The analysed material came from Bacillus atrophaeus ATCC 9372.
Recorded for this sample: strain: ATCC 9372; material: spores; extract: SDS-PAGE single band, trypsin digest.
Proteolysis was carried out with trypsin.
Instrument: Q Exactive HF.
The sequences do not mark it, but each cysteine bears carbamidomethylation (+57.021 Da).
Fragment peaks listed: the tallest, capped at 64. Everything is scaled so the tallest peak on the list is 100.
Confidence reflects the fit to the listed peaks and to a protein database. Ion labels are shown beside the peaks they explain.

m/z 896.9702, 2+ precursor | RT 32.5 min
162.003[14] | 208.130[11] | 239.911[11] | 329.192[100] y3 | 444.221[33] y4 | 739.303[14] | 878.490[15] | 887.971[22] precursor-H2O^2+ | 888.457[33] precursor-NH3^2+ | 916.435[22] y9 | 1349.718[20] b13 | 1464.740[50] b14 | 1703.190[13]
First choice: IPQPIRGDKGATDDGPR
Estimated confidence: low
Not ruled out: none
Observed mass: 1791.926 Da